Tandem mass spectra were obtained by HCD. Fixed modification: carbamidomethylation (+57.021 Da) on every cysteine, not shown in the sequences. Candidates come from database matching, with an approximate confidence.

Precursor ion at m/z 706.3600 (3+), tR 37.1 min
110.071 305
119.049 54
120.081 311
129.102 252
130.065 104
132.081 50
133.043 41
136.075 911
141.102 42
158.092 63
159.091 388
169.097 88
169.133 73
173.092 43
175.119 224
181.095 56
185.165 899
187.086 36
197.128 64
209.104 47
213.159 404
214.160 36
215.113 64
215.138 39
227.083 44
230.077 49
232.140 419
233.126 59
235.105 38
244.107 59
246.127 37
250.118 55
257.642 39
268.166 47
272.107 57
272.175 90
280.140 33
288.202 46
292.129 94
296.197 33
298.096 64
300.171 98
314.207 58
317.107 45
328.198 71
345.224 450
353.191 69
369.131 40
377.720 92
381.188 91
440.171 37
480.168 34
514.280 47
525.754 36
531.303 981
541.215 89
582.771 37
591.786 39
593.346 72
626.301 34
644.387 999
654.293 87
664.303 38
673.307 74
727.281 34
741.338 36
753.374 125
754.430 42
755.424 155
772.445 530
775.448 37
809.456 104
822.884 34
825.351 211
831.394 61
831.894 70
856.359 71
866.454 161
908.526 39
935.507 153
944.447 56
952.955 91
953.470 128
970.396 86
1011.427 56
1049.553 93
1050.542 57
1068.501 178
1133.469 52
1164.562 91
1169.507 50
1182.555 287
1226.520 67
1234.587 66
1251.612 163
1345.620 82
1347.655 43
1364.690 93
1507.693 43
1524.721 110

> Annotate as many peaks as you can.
{"y(1) +R": 175.119, "y(2) +G": 232.140, "y(3) +L": 345.224, "y(4) +W": 531.303, "y(5) +L": 644.387, "y(6) +Q": 772.445, "y(7) +Y": 935.507, "y(8) +N": 1049.553, "y(10) +SD": 1251.612, "y(11) +I": 1364.690, "y(12) +C": 1524.721, "y(13)^2 +H": 831.394, "y(16)^2 +TAA": 952.955, "b(2) +VL": 213.159, "b(3) +T": 314.207, "b(7)": 753.374, "b(8) +I": 866.454, "b(11) +SDN": 1182.555, "b(11)^2": 591.786, "b(12) +Y": 1345.620, "b(12)^2": 673.307, "y(1)-NH3": 158.092, "y(2)-NH3": 215.113, "y(3)-NH3": 328.198, "y(4)-NH3": 514.280, "y(4)-NH3^2": 257.642, "y(6)-NH3": 755.424, "y(10)-NH3": 1234.587, "y(11)-NH3": 1347.655, "y(12)-NH3": 1507.693, "y(13)-NH3^2": 822.884, "y(16)-NH3^2": 944.447, "b(3)-H2O": 296.197, "b(10)-H2O^2": 525.754, "b(11)-H2O^2": 582.771, "b(12)-H2O^2": 664.303, "a(2)": 185.165, "internal TA": 173.092, "internal LT-H2O": 197.128, "internal AH": 209.104, "internal LT": 215.138, "internal DN": 230.077, "internal LW-CO": 272.175, "internal AAH": 280.140, "internal YQ": 292.129, "internal HC": 298.096, "internal LW": 300.171, "internal SDN": 317.107, "internal AHC": 369.131, "internal TAAH": 381.188, "internal AAHC": 440.171, "internal SDNY": 480.168, "imm H": 110.071, "imm C(cam)": 133.043, "imm Y": 136.075, "imm W": 159.091, "y(13)^2 iso1": 831.894}

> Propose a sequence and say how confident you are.
VLTAAHCISDNYQLWLGR
Confidence: secure